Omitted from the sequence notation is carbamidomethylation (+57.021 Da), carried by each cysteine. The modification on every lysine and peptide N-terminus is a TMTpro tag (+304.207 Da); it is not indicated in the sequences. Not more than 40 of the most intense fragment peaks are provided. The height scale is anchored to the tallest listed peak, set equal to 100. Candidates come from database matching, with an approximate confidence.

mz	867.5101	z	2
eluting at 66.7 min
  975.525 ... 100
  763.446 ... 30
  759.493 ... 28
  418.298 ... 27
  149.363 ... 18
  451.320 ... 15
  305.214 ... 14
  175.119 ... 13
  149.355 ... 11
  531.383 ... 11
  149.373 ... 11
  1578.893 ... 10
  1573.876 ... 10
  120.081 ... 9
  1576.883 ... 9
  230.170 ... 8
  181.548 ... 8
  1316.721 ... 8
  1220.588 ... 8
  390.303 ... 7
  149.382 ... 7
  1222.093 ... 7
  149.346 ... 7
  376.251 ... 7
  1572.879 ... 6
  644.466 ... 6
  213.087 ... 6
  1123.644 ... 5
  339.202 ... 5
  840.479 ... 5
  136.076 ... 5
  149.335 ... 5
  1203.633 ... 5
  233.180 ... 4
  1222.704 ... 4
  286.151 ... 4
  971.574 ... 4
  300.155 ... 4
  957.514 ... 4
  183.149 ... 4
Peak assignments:
ion	m/z
imm. F	120.081
y1	175.119
internal DP	213.087
y2-17	286.151
whole tag	305.214
a1	390.303
b1	418.298
b2	531.383
b3	644.466
b4	759.493
y6	763.446
y8-18	957.514
b6	971.574
y8	975.525
y10	1203.633
y11	1316.721
Candidate sequences:
  LLLDPDFSLLQR (confidence 0.99)
Monoisotopic mass: 1733.0048 Da
Mass error: +0.5 ppm
Explained intensity: 60%
Bonds covered: 6 of 11
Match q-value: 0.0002
Order not fixed by the main ion series: P5-D6, F7-Q11

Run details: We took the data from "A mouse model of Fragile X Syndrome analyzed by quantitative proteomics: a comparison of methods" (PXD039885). This one is from Mus musculus. Experimental condition: material: cerebellum; tmt mix: wild type and Fmr1 knockout. Protein cleavage by trypsin. Fragment spectra were generated by HCD and measured on Orbitrap Eclipse.